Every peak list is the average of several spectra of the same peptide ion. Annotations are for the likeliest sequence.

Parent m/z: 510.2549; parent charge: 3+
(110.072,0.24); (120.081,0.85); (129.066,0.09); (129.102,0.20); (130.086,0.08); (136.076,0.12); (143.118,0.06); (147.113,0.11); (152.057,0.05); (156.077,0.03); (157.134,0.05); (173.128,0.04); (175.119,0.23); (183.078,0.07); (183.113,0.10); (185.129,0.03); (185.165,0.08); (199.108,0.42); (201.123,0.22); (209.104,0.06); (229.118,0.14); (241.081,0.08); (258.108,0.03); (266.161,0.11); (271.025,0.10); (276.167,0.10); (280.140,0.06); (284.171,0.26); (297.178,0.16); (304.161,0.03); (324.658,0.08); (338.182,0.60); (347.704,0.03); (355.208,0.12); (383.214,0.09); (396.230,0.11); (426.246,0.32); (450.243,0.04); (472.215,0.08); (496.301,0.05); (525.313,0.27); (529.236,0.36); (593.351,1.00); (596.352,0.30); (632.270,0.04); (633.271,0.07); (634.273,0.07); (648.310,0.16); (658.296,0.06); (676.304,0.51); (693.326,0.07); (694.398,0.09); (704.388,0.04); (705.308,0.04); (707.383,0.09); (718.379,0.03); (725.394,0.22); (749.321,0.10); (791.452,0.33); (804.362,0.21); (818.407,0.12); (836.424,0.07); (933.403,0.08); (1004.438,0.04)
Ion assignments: 147.113 -> y_1, 284.171 -> y_2, 355.208 -> y_3, 426.246 -> y_4, 525.313 -> y_5, 596.352 -> y_6, 725.394 -> y_7, 472.215 -> b_4, 529.236 -> b_5, 676.304 -> b_6, 804.362 -> b_7, 933.403 -> b_8, 1004.438 -> b_9, 129.102 -> y_1-18, 130.086 -> y_1-17, 266.161 -> y_2-18, 338.182 -> y_3-17, 836.424 -> y_8-17, 658.296 -> b_6-18, 648.310 -> a_6, 209.104 -> AH internal, 258.108 -> QQ[Deamidated] internal, 280.140 -> AAH internal, 110.072 -> imm. H, 120.081 -> imm. F
Proposed sequence: ERGEGFQQ[Deamidated]AVAAHK
Estimated confidence: 99%
Modified residues: deamidation on Q8
Molecular formula: C65H101N21O22
Calculated mass: 1527.7430 Da
Protein match: Ribose import binding protein RbsB (rbsB, P02925)
Residues the ladder does not order: E1-E4

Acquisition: The sample analysed here came from Escherichia coli. Spectra were acquired by HCD fragmentation.